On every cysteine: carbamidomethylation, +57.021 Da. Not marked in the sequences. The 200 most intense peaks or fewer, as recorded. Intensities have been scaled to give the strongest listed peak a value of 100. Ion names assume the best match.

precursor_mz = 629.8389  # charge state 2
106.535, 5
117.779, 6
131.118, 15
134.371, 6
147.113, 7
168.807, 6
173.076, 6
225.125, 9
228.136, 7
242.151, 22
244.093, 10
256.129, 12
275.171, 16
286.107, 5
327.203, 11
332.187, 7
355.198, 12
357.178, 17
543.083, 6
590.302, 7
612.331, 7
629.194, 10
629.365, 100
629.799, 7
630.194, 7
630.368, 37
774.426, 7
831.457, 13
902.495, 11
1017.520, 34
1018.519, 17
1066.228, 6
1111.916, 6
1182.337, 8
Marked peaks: 147.113: y1; 332.187: y3; 774.426: y7; 831.457: y8; 902.495: y9; 1017.520: y10; 242.151: b2; 357.178: b3; 225.125: b2-NH3; 244.093: internal QD; 1018.519: y10+i
Proposed peptide: IQDAGTE(me)VVNAK, probability 0.85
Modified residues: methylation on E7 | Monoisotopic mass: 1257.6565 Da | Explained intensity: 33% | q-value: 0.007 | Source protein: Malate dehydrogenase, mitochondrial (mdh-2, O02640) | Residues: 234-245 | Measured neutral mass: 1257.663 Da | Order not fixed by the main ion series: I1-Q2, T6-V9, N10-A11

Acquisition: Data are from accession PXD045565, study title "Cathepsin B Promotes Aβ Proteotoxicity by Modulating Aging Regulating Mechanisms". Taxonomy: Caenorhabditis elegans. Experimental condition: material: whole worm protein extract; extract: anti-Cy5 immunoprecipitation of probe-labelled proteins, gel band 20-70 kDa. The enzyme used for digestion was trypsin. MS2 spectra: HCD, acquired on Q Exactive.